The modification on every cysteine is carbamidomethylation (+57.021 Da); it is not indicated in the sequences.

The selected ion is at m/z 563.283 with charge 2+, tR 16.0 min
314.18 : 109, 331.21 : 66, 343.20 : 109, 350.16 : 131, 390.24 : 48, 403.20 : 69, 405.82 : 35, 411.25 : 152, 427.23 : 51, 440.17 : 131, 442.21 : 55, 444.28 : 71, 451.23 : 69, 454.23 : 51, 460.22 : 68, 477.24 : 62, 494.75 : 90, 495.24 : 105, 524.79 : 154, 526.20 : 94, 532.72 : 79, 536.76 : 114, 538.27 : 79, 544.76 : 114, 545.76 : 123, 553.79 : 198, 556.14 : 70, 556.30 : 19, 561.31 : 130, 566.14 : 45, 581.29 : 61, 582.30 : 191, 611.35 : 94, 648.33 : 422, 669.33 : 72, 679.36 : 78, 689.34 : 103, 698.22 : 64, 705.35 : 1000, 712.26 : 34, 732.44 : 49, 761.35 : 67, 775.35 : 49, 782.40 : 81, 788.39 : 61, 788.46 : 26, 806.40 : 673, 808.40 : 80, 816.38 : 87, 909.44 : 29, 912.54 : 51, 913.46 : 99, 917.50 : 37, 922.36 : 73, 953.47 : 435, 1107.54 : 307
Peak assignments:
- 314.18: y3-NH3
- 331.21: y3
- 403.20: b4-H2O
- 460.22: b5-H2O
- 477.24: y9(2+)
- 561.31: y5
- 648.33: y6
- 705.35: y7
- 788.39: y8-H2O
- 806.40: y8
- 953.47: y9
Candidate: TAFTGSTEVGR, probability 0.99
PTMs: none
Bonds covered: 6 of 10
Protein match: Aldehyde dehydrogenase domain-containing protein (CHLRE_12g500150v5, A0A2K3D399)
Residues: 276-286
Species: Chlamydomonas reinhardtii
Precursor neutral mass: 1124.551 Da
Stretches of unproven order: T1-A2, T7-E8, V9-R11

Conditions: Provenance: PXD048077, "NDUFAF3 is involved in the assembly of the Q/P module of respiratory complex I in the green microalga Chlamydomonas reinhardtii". Sample: Chlamydomonas reinhardtii. Recorded for this sample: material: purified mitochondria; extract: immunoprecipitation eluate. Digest: trypsin. The experiment used Q Exactive as its mass spectrometer.